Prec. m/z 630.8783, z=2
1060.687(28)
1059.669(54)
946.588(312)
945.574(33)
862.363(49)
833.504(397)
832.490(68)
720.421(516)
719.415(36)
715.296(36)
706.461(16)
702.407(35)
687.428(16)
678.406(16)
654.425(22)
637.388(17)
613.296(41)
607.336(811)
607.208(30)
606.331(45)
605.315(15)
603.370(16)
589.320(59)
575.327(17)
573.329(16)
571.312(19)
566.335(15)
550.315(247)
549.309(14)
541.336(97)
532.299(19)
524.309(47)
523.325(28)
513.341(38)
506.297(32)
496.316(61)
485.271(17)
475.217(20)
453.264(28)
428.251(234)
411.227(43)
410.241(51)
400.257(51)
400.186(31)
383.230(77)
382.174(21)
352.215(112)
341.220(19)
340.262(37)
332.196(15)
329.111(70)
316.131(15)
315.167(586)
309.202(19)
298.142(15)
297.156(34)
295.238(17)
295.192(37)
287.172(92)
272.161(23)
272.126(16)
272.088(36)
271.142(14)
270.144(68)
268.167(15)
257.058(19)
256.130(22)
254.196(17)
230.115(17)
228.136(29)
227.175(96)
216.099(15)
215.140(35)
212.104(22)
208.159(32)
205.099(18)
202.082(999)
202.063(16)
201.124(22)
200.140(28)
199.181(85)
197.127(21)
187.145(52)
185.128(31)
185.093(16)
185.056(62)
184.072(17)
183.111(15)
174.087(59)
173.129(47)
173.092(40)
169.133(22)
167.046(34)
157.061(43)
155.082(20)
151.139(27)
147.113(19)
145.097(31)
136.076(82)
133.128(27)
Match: SNILLLGPTGSGK[Label:2H(4)] (very high, 99%)
Elemental formula: C55H93[2H]4N15O18
Calculated mass: 1259.7387 Da
Error: +2.6 ppm
Organism: Homo sapiens
Residues whose order the peaks leave open: S1-N2
Labelled peaks:
133.128,y1-H2O+
151.139,y1+
155.082,int(GP)
174.087,a2+
184.072,b2-H2O+
185.056,b2-NH3+
199.181,int(IL-CO)
200.140,int(NI-CO)
202.082,b2+
208.159,y2+
227.175,int(IL)
228.136,int(NI)
256.130,int(GPT)
268.167,int(LGP)
287.172,a3+
295.192,y3+
297.156,b3-H2O+
298.142,b3-NH3+
315.167,b3+
340.262,int(ILL)
341.220,int(NIL)
352.215,y4+
400.186,int(PTGSG)
400.257,a4+
410.241,b4-H2O+
411.227,b4-NH3+
428.251,b4+
453.264,y5+
513.341,a5+
523.325,b5-H2O+
524.309,b5-NH3+
532.299,y6-H2O+
541.336,b5+
550.315,y6+
589.320,y7-H2O+
607.336,y7+
637.388,b6-NH3+
654.425,b6+
702.407,y8-H2O+
720.421,y8+
833.504,y9+
946.588,y10+
1059.669,y11+

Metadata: This one is from Homo sapiens. Sample conditions: strain: HAP1; material: cells; dose: 5 µM; time: 4 hours; extract: diGly (ubiquitin remnant) peptide enrichment. Digestion: trypsin. Note that the data were acquired on Q Exactive Plus with HCD fragmentation.